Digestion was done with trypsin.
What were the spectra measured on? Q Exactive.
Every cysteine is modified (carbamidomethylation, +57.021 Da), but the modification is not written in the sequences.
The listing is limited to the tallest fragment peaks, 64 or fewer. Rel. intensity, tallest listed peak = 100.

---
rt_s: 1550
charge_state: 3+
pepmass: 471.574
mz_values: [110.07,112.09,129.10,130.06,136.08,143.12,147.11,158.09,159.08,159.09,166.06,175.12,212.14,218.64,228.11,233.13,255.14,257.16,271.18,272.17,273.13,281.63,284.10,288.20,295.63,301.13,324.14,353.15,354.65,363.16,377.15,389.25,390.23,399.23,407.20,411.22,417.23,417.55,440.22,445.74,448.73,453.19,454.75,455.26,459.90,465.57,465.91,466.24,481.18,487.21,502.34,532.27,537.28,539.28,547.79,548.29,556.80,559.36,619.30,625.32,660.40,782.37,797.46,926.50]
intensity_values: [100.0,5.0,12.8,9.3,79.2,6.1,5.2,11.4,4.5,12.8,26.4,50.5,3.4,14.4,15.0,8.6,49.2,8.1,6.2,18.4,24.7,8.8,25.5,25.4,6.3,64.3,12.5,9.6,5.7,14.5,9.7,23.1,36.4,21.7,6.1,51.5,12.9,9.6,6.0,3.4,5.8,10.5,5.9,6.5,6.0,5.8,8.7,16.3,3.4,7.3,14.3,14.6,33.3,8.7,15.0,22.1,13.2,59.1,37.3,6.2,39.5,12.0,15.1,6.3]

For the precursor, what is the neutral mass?
It comes to 1411.700 Da, via (m/z − 1.00728) × 3.

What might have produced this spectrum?
YHWEHTGLTLR
Estimated confidence: confident

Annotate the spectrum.
ion	m/z
Imm-H	110.07
Imm-R-NH3	112.09
Imm-Y	136.08
y1-NH3	158.09
internal-TG	159.08
Imm-W	159.09
y1	175.12
y2-NH3	271.18
a2	273.13
y2	288.20
b2	301.13
internal-HW	324.14
b5 2+	377.15
y3	389.25
y7-H2O 2+	390.23
y7 2+	399.23
internal-HWE	453.19
y8-H2O 2+	454.75
parent-H2O 3+	465.57
parent-H2O 3+ M+1	465.91
b3	487.21
y4	502.34
y9-H2O 2+	547.79
y9-NH3 2+	548.29
y9 2+	556.80
y5	559.36
y10 2+	625.32
y6	660.40
y7	797.46
y8	926.50